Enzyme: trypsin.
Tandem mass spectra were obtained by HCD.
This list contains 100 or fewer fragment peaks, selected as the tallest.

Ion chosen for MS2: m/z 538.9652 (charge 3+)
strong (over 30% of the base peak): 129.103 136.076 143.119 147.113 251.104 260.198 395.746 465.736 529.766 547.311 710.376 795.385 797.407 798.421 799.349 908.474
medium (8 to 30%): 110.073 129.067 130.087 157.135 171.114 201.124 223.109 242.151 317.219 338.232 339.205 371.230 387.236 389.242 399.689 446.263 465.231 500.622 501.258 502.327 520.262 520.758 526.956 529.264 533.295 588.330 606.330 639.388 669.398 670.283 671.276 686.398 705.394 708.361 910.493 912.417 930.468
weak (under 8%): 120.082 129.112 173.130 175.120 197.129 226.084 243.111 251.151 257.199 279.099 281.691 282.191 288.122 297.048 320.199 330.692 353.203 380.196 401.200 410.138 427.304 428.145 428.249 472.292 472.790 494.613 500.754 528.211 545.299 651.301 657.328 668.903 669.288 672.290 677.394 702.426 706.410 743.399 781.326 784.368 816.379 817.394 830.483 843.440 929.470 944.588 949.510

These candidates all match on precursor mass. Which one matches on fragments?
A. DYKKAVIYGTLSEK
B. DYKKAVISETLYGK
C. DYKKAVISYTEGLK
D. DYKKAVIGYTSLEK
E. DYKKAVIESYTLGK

Candidate C. Count of matched b and y ions: 8 for A, 9 for B, 13 for C, 9 for D and 9 for E.

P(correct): 99%
Peaks accounted for: 797.407 = y7, 129.103 = y1-H2O, 251.104 = a2, 260.198 = y2, 147.113 = y1, 547.311 = y5, 136.076 = imm. Y, 710.376 = y6, 317.219 = y3, 130.087 = y1-NH3, 446.263 = y4, 705.394 = b6, 910.493 = y8, 533.295 = precursor-NH3+++, 606.330 = b5, 371.230 = int. AVIS, 500.622 = y13+++, 427.304 = int. KKAV, 288.122 = int. TEG, 279.099 = b2, 668.903 = y12++, 428.249 = y4-H2O, 353.203 = b6++